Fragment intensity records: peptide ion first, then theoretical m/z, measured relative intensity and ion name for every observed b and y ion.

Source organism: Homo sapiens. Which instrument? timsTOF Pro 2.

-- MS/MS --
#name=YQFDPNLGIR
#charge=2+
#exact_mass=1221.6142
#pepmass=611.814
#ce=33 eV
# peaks
• [292.129, 22] [b(2)]
• [345.224, 14] [y(3)]
• [439.198, 9] [b(3)]
• [458.309, 9] [y(4)]
• [554.225, 17] [b(4)]
• [572.352, 9] [y(5)]
• [669.404, 100] [y(6)]
• [784.431, 31] [y(7)]
• [931.500, 49] [y(8)]
• [1059.558, 8] [y(9)]

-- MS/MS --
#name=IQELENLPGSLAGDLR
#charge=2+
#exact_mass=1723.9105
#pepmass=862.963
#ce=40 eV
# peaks
• [242.150, 30] [b(2)]
• [288.203, 25] [y(2)]
• [371.193, 52] [b(3)]
• [460.251, 40] [y(4)]
• [484.277, 35] [b(4)]
• [613.319, 33] [b(5)]
• [727.362, 38] [b(6)]
• [731.405, 29] [y(7)]
• [788.426, 41] [y(8)]
• [840.446, 100] [b(7)]
• [885.479, 89] [y(9)]
• [1112.606, 53] [y(11)]
• [1241.648, 29] [y(12)]
• [1265.674, 25] [b(12)]

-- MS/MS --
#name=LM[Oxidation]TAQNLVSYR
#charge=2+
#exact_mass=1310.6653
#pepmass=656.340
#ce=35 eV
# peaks
• [261.127, 46] [b(2)]
• [362.174, 40] [b(3)]
• [425.214, 51] [y(3)]
• [524.283, 53] [y(4)]
• [637.367, 43] [y(5)]
• [675.313, 31] [b(6)]
• [751.410, 100] [y(6)]
• [788.397, 33] [b(7)]
• [879.468, 34] [y(7)]
• [887.466, 47] [b(8)]
• [950.505, 28] [y(8)]
• [1051.553, 45] [y(9)]

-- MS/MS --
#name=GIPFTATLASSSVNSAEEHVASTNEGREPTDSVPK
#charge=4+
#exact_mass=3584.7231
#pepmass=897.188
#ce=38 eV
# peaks
• [430.266, 55] [y(4)]
• [587.319, 79] [b(6)]
• [688.366, 80] [b(7)]
• [801.451, 77] [b(8)]
• [872.488, 67] [b(9)]
• [1046.552, 41] [b(11)]
• [1177.546, 100] [y(22)²⁺]
• [1357.654, 62] [b(27)²⁺]

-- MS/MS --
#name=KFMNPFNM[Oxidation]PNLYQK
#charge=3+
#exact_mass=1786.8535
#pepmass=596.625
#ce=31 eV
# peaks
• [381.711, 61] [y(6)²⁺]
• [440.213, 100] [b(7)²⁺]
• [513.730, 80] [b(8)²⁺]
• [521.254, 78] [b(4)]
• [634.311, 60] [y(10)²⁺]
• [691.332, 40] [y(11)²⁺]
• [762.414, 50] [y(6)]
• [765.375, 53] [b(6)]
• [879.418, 57] [b(7)]
• [909.450, 21] [y(7)]
• [1023.493, 57] [y(8)]
• [1026.454, 37] [b(8)]

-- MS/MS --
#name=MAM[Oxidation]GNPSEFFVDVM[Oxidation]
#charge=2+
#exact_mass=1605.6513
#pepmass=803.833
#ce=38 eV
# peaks
• [265.122, 64] [y(2)]
• [350.120, 75] [b(3)]
• [380.149, 67] [y(3)]
• [407.142, 66] [b(4)]
• [479.217, 66] [y(4)]
• [521.185, 100] [b(5)]
• [618.237, 47] [b(6)]
• [626.285, 62] [y(5)]
• [705.269, 56] [b(7)]
• [773.354, 34] [y(6)]
• [834.312, 69] [b(8)]
• [981.380, 74] [b(9)]
• [1128.449, 37] [b(10)]
• [1227.517, 70] [b(11)]
• [1342.544, 29] [b(12)]

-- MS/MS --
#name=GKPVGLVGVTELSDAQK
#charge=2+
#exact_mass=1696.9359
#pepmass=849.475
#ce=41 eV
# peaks
• [275.171, 53] [y(2)]
• [346.208, 56] [y(3)]
• [382.245, 65] [b(4)]
• [439.266, 28] [b(5)]
• [461.235, 72] [y(4)]
• [548.267, 88] [y(5)]
• [552.350, 97] [b(6)]
• [651.419, 96] [b(7)]
• [661.352, 59] [y(6)]
• [708.440, 9] [b(8)]
• [790.394, 45] [y(7)]
• [807.509, 100] [b(9)]
• [891.442, 57] [y(8)]
• [908.556, 26] [b(10)]
• [990.510, 24] [y(9)]
• [1037.599, 45] [b(11)]
• [1047.532, 80] [y(10)]
• [1146.600, 63] [y(11)]
• [1150.683, 49] [b(12)]
• [1259.684, 50] [y(12)]
• [1316.706, 53] [y(13)]
• [1352.742, 29] [b(14)]
• [1415.774, 34] [y(14)]
• [1551.838, 25] [b(16)]

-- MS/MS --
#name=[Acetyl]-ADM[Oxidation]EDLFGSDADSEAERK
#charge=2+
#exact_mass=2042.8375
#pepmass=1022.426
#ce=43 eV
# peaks
• [505.160, 100] [b(4)]
• [620.187, 40] [b(5)]
• [632.336, 96] [y(5)]
• [719.368, 58] [y(6)]
• [733.271, 95] [b(6)]
• [880.339, 53] [b(7)]
• [905.432, 33] [y(8)]
• [1020.459, 51] [y(9)]
• [1024.393, 81] [b(9)]
• [1107.491, 19] [y(10)]
• [1164.513, 39] [y(11)]

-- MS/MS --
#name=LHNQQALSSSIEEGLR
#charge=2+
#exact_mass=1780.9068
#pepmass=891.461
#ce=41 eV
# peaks
• [251.150, 100] [b(2)]
• [365.193, 98] [b(3)]
• [493.252, 48] [b(4)]
• [603.310, 51] [y(5)]
• [621.310, 37] [b(5)]
• [805.432, 90] [b(7)]
• [890.458, 58] [y(8)]
• [892.464, 68] [b(8)]
• [1161.611, 61] [y(11)]

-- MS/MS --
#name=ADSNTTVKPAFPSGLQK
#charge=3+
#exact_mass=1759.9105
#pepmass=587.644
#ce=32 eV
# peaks
• [275.171, 36] [y(2)]
• [315.184, 65] [y(6)²⁺]
• [445.277, 78] [y(4)]
• [472.764, 38] [y(9)²⁺]
• [532.309, 64] [y(5)]
• [536.811, 71] [y(10)²⁺]
• [566.785, 24] [b(11)²⁺]
• [590.242, 34] [b(6)]
• [629.362, 100] [y(6)]
• [636.869, 36] [y(12)²⁺]
• [687.338, 44] [b(14)²⁺]
• [687.393, 33] [y(13)²⁺]
• [744.414, 46] [y(14)²⁺]
• [776.430, 37] [y(7)]
• [787.930, 57] [y(15)²⁺]
• [845.444, 58] [y(16)²⁺]
• [847.467, 72] [y(8)]
• [944.520, 69] [y(9)]
• [985.495, 23] [b(10)]
• [1072.615, 28] [y(10)]

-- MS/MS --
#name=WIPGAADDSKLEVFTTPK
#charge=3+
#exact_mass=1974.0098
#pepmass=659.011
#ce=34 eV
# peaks
• [244.166, 47] [y(2)]
• [300.171, 100] [b(2)]
• [345.213, 49] [y(3)]
• [575.329, 26] [y(10)²⁺]
• [593.329, 41] [y(5)]
• [632.843, 43] [y(11)²⁺]
• [692.398, 21] [y(6)]
• [711.346, 27] [b(7)]
• [725.875, 16] [y(13)²⁺]
• [761.393, 49] [y(14)²⁺]
• [789.904, 36] [y(15)²⁺]
• [821.440, 13] [y(7)]
• [838.430, 86] [y(16)²⁺]
• [894.973, 34] [y(17)²⁺]
• [934.524, 20] [y(8)]
• [1041.500, 10] [b(10)]
• [1379.705, 18] [y(12)]

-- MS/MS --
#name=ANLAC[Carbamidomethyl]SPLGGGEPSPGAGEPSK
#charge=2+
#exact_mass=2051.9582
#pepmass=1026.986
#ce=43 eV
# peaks
• [299.171, 77] [b(3)]
• [331.198, 76] [y(3)]
• [370.208, 67] [b(4)]
• [460.240, 63] [y(4)]
• [517.262, 94] [y(5)]
• [530.239, 12] [b(5)]
• [617.271, 57] [b(6)]
• [742.373, 62] [y(8)]
• [827.408, 100] [b(8)]
• [829.405, 53] [y(9)]
• [884.429, 41] [b(9)]
• [926.458, 25] [y(10)]
• [941.451, 34] [b(10)]
• [1112.522, 25] [y(12)]
• [1127.515, 40] [b(12)]
• [1226.565, 60] [y(14)]
• [1311.600, 35] [b(14)]
• [1523.734, 63] [y(17)]

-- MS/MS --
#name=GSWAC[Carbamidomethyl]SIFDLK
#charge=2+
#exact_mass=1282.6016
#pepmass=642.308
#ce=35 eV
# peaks
• [260.197, 61] [y(2)]
• [331.140, 72] [b(3)]
• [375.224, 100] [y(3)]
• [402.177, 86] [b(4)]
• [522.292, 77] [y(4)]
• [635.376, 64] [y(5)]
• [722.408, 86] [y(6)]
• [882.439, 99] [y(7)]
• [953.476, 67] [y(8)]